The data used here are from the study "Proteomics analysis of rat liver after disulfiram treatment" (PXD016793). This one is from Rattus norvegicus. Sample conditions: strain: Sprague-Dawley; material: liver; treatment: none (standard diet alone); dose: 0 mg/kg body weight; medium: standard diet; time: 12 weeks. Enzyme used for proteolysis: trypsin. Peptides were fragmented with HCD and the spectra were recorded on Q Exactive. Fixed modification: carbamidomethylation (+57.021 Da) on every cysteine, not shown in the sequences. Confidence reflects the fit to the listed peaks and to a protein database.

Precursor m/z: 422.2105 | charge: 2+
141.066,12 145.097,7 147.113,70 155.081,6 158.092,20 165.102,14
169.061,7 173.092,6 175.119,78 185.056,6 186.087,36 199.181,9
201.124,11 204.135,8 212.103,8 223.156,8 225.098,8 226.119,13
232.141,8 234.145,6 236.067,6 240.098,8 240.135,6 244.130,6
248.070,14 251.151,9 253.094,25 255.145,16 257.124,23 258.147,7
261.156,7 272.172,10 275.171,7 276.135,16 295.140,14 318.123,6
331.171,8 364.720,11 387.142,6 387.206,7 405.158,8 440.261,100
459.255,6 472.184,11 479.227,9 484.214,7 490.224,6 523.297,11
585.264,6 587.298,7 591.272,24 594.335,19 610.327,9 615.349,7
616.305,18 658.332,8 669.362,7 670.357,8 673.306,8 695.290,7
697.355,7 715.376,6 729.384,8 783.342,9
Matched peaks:
y4	440.261
y1	175.119
b2	186.087
b3	257.124
a2	158.092
y6-CH4SO	594.335
y2-NH3	255.145
y5-CH4SO	523.297
y2	272.172
y6	658.332
b3-NH3	240.098
b2-NH3	169.061
y5	587.298
Interpretation: ANAM[Oxidation]PAPR
Confidence: 99%
Runners-up: none close
Modified residues: oxidation on M4
Formula: C34H58N12O11S
Calculated mass: 842.4069 Da
Precursor mass error: -0.5 ppm
Explained intensity: 40%
Backbone bonds with an ion: 5 of 7
Measured neutral mass: 842.406 Da